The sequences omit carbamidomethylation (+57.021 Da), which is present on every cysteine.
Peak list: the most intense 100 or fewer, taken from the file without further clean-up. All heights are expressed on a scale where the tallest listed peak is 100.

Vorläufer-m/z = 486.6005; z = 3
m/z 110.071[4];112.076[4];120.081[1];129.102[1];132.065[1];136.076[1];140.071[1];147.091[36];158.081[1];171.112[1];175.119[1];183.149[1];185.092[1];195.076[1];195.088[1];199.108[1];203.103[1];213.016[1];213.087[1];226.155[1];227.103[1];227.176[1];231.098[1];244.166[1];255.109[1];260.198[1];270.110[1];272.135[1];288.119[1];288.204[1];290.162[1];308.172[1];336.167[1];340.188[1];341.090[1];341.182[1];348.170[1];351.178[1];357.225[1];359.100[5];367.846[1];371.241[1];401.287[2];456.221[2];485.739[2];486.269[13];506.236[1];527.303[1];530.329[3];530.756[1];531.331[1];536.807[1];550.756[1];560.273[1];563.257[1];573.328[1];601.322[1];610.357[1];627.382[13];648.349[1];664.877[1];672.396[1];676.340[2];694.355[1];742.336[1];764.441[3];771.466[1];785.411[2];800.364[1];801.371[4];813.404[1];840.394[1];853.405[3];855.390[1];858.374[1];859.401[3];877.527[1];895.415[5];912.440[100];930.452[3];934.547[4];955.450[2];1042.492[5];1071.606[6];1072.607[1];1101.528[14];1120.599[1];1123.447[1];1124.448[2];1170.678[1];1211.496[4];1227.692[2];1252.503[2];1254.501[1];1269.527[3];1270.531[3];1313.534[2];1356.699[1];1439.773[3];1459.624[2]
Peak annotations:
627.38,y5+
1071.61,y9+
110.07,H immonium
934.55,y8+
764.44,y6+
530.33,y4+
1227.69,y11+
401.29,y3+
676.34,b7-H2O+
563.26,b6-H2O+
877.53,y7+
175.12,y1+
813.40,b8-H2O+
506.24,b5-H2O+
203.10,a2+
1072.61,y9+ isotope
1170.68,y10+
694.36,b7+
213.09,b2-H2O+
288.20,y2+
270.11,b3-H2O+
664.88,y12++
610.36,y5-NH3+
288.12,b3+
527.30,y9-H2O++
531.33,y4+ isotope
231.10,b2+
What it could be:
1) ETGVHGLHPEIIR | 99%
PTMs: none | Theoretical neutral mass: 1456.7787 Da | Intensity explained: 15% | Backbone bonds with an ion: 12 of 12 | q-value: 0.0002 | Precursor neutral mass: 1456.780 Da | Specificity: one end was not made by the enzyme | Residues whose order the peaks leave open: none

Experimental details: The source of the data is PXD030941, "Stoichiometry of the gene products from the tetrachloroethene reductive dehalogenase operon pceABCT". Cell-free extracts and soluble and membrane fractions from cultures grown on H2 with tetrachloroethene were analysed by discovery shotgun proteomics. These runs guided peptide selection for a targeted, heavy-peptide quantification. Sonication lysis, ultracentrifugation into soluble and membrane fractions, RapiGest, reduction/alkylation, Trypsin/LysC digestion, C18 stage tip; nanoLC C18 150 min gradient on Orbitrap Exploris 480, DDA top10 HCD. The digestion used trypsin. For these measurements the instrument was Orbitrap Exploris 480.